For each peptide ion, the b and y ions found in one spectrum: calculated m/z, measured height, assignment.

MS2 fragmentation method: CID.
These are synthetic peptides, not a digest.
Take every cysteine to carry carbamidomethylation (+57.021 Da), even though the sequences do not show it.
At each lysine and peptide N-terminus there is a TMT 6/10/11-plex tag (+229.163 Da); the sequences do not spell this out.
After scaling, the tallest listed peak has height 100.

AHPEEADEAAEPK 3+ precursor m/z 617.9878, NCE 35
301.207 2 b1
332.684 2 b4²⁺
337.208 10 y4²⁺
372.726 4 y5²⁺
397.206 7 b5²⁺
432.724 7 b6²⁺
437.248 1 y6²⁺
438.266 10 b2
490.238 21 b7²⁺
494.761 1 y7²⁺
530.280 3 y8²⁺
535.319 1 b3
554.759 36 b8²⁺
590.278 100 b9²⁺
594.801 9 y9²⁺
602.371 5 y3
659.322 1 y10²⁺
664.362 2 b4
673.408 52 y4
707.849 10 y11²⁺
744.445 11 y5
793.404 2 b5
864.441 2 b6
873.488 5 y6
979.468 1 b7
988.515 2 y7
1059.552 1 y8
1108.511 2 b8
1179.548 3 b9

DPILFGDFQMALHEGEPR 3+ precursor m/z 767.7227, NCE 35
229.622 10 y4²⁺
272.172 32 y2
294.143 2 y5²⁺
345.197 13 b1
362.672 7 y6²⁺
401.214 2 y3
419.214 2 y7²⁺
442.250 4 b2
454.733 6 y8²⁺
458.236 16 y4
520.253 9 y9²⁺
555.334 13 b3
584.282 3 y10²⁺
587.278 18 y5
657.817 9 y11²⁺
668.418 37 b4
715.330 14 y12²⁺
724.337 45 y6
743.841 9 y13²⁺
815.486 19 b5
817.375 7 y14²⁺
837.421 20 y7
857.945 9 b13²⁺
872.508 7 b6
873.917 7 y15²⁺
908.458 24 y8
922.466 28 b14²⁺
930.459 2 y16²⁺
950.977 6 b15²⁺
978.985 18 y17²⁺
987.535 32 b7
1015.498 100 b16²⁺
1039.499 17 y9
1064.025 3 b17²⁺
1134.603 7 b8
1167.557 4 y10
1262.662 5 b9
1393.702 2 b10
1464.740 2 b11
1577.823 4 b12

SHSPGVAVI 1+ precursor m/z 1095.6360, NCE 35
317.202 1 b1
454.261 16 b2
541.293 63 b3
555.350 11 y6
638.346 2 b4
642.382 2 y7
695.367 10 b5
779.441 10 y8
794.436 53 b6
865.473 58 b7
964.541 100 b8

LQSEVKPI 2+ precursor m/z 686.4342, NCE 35
229.155 1 y2
343.254 9 b1
471.313 8 b2
558.345 16 b3
572.361 100 b6²⁺
586.413 8 y3
620.887 5 b7²⁺
786.456 8 b5
814.524 2 y5
901.556 7 y6
1029.614 8 y7
1143.714 4 b6

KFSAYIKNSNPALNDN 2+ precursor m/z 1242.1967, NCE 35
587.428 7 b1
643.305 3 y6
734.497 2 b2
820.511 6 b8²⁺
821.529 3 b3
864.027 3 b9²⁺
892.566 5 b4
921.048 28 b10²⁺
969.574 4 b11²⁺
1005.093 28 b12²⁺
1055.629 7 b5
1061.635 30 b13²⁺
1118.656 21 b14²⁺
1168.713 9 b6
1176.170 100 b15²⁺
1315.680 4 y10
1428.764 1 y11
1525.971 4 b7
1640.014 3 b8
1727.046 1 b9
1749.897 1 y14
1841.089 10 b10

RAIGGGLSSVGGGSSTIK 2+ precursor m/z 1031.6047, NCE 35
376.276 100 y1
386.271 13 b1
457.308 4 b2
489.360 34 y2
514.806 1 b9²⁺
517.806 3 y9²⁺
561.322 8 y10²⁺
564.340 5 b10²⁺
570.393 19 b3
590.407 22 y3
592.851 8 b11²⁺
604.838 20 y11²⁺
621.362 4 b12²⁺
627.414 6 b4
649.873 16 b13²⁺
677.440 27 y4
684.435 9 b5
693.389 6 b14²⁺
718.401 6 y14²⁺
736.905 8 b15²⁺
741.457 8 b6
764.472 32 y5
787.428 27 b16²⁺
803.454 15 y16²⁺
821.493 19 y6
838.973 13 y17²⁺
843.970 25 b17²⁺
854.541 28 b7
878.514 20 y7
935.536 94 y8
941.573 22 b8
1121.636 24 y10
1127.673 38 b10
1184.695 20 b11
1208.668 29 y11
1241.716 25 b12
1298.738 10 b13
1321.752 8 y12
1378.774 10 y13
1385.770 10 b14
1435.795 14 y14
1472.802 13 b15
1492.817 30 y15
1573.850 25 b16
1605.901 9 y16
1676.938 25 y17
1686.934 65 b17

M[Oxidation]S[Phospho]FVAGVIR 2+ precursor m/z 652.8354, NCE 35
288.203 10 y2
377.206 18 b1
381.237 3 y7²⁺
387.271 4 y3
444.293 31 y4
464.736 8 y8²⁺
515.330 45 y5
544.204 16 b2
614.398 34 y6
691.272 2 b3
761.467 100 y7
790.341 31 b4
861.378 16 b5
918.399 7 b6
928.465 12 y8
1017.468 15 b7
1130.552 17 b8